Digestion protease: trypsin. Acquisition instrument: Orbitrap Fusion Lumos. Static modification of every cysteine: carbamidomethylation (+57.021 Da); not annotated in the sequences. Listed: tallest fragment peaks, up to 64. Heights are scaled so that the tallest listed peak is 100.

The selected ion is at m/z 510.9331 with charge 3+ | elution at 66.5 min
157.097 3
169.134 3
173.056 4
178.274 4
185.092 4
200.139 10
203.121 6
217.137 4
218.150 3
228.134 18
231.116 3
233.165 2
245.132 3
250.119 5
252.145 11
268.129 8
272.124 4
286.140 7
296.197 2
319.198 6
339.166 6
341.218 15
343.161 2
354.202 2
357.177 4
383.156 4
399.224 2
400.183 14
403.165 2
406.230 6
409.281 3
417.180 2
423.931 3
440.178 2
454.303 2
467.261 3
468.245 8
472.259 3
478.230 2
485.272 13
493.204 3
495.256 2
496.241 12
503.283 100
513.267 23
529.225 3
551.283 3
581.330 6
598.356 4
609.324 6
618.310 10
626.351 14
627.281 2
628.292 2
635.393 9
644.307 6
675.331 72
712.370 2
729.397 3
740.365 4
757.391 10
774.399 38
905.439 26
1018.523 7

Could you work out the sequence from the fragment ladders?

Converting the precursor at m/z 510.9331 (3+) to neutral mass gives 1529.777 Da.

For the y series, read from the C-terminus and start from water plus a proton (19.018):
y2 218.150: +199.132 = maybe A + K; order not shown
y3 319.198: +101.048 = T
y4 406.230: +87.032 = S
y5 503.283: +97.053 = P
y6 618.310: +115.027 = D
y7 675.331: +57.021 = G
y8 774.399: +99.068 = V
y9 905.439: +131.040 = M
y10 1018.523: +113.084 = L/I
Step from the final y ion to the whole peptide (MH+): 512.26 = unidentified residues

b ladder, starting at 1.007 for a proton, read from the N-terminus:
b2 173.056: +172.049 = maybe D + G; order not shown
b3 286.140: +113.084 = L/I
b4 400.183: +114.043 = N
b5 513.267: +113.084 = L/I
b6 626.351: +113.084 = L/I
b7 757.391: +131.040 = M

Partial sequence: <172.049>LNLLMVGDPST<199.132>. L = Leu or Ile.

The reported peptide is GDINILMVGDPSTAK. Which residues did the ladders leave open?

GD accounts for the 172.049 gap (calc. 172.048).
AK accounts for the 199.132 gap (calc. 199.132).
Whole peptide: calculated 1529.776 Da, measured 1529.777.

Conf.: firm, 99%
Assigned peaks: int VG at 157.097 | b2 at 173.056 | int PS at 185.092 | y2-H2O at 200.139 | int MV-CO at 203.121 | int LM-CO at 217.137 | y2 at 218.150 | int IN at 228.134 | int MV at 231.116 | int LM at 245.132 | y5²⁺ at 252.145 | b3-H2O at 268.129 | int VGD at 272.124 | b3 at 286.140 | y3 at 319.198 | int INI at 341.218 | int DIN at 343.161 | int PSTA at 357.177 | b4-NH3 at 383.156 | b4 at 400.183 | int MVGD at 403.165 | y4 at 406.230 | int INIL at 454.303 | int NILM at 472.259 | y5-H2O at 485.272 | b5-H2O at 495.256 | b5-NH3 at 496.241 | y5 at 503.283 | b5 at 513.267 | a6 at 598.356 | b6-NH3 at 609.324 | y6 at 618.310 | b6 at 626.351 | y7 at 675.331 | a7 at 729.397 | b7-NH3 at 740.365 | b7 at 757.391 | y8 at 774.399 | y9 at 905.439 | y10 at 1018.523